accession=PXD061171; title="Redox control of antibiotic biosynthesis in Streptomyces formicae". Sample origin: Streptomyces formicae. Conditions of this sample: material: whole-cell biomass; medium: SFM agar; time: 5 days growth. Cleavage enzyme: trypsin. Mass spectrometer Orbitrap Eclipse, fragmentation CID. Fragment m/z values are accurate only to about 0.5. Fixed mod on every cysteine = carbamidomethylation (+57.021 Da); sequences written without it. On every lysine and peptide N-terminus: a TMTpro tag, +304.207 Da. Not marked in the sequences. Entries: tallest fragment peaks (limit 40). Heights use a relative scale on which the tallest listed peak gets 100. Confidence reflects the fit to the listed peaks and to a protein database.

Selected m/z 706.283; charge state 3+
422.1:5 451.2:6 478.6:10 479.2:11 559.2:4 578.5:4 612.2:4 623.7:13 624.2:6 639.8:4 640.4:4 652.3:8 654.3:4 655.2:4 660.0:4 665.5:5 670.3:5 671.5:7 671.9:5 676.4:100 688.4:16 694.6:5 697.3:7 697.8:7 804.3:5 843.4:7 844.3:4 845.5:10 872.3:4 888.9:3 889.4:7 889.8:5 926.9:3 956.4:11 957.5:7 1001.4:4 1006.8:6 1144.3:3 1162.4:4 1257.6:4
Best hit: AGSCYICEGCGSTSGCS, good, 90%
Modified residues: only the fixed ones
Chemical formula: C75[13C]7H130N22[15N]2O33S4
Theoretical neutral mass: 2115.8291 Da
Backbone bonds with an ion: 5 of 16
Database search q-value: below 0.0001
Observed mass: 2115.827 Da
Order not fixed by the main ion series: A1-Y5, G9-C10, G11-S17
Peaks accounted for:
655.2 y7
872.3 y9
1001.4 y10
843.4 b5
956.4 b6
479.2 b6++
623.7 b8++
845.5 b13-H2O++
844.3 b5 isotope
957.5 b6 isotope